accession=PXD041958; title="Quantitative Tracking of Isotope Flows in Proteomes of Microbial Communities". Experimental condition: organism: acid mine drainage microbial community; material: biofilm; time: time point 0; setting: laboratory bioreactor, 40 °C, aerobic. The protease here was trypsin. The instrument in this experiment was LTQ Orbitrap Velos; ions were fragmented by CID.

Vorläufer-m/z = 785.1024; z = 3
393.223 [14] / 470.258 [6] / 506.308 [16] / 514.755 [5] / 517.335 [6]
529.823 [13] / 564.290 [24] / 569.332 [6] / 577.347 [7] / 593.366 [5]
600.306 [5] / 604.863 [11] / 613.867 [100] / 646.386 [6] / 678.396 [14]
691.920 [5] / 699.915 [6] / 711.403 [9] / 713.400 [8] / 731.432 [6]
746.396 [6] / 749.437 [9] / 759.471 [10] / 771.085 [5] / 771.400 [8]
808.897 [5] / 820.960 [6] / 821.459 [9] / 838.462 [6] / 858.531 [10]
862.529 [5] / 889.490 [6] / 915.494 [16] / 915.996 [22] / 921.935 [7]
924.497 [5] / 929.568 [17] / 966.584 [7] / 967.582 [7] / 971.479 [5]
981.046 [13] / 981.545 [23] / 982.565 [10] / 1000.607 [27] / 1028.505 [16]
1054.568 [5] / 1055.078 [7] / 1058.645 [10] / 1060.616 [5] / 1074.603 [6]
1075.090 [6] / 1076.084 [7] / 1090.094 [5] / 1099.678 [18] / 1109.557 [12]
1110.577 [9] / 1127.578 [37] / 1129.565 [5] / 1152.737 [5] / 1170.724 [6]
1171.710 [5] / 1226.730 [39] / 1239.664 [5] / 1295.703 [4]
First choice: WTVAAAIEEGVPAPVLATALFAR, 99%
Modifications: none | Precursor mass error: +0.5 ppm | Intensity explained: 48% | Backbone bonds with an ion: 12 of 22 | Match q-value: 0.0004 | Order not fixed by the main ion series: W1-A6, P12-A13, P14-V15, F21-R23
Identified fragments: 393.223 y3 | 506.308 y4 | 577.347 y5 | 678.396 y6 | 749.437 y7 | 862.529 y8 | 1058.645 y10 | 529.823 y10²⁺ | 1226.730 y12 | 613.867 y12²⁺ | 691.920 y14²⁺ | 820.960 y16²⁺ | 600.306 b6 | 713.400 b7 | 971.479 b9 | 1028.505 b10 | 1127.578 b11 | 731.432 y7-H2O | 604.863 y12-H2O²⁺ | 1075.090 y22-H2O²⁺ | 1109.557 b11-H2O | 821.459 y16²⁺ 13C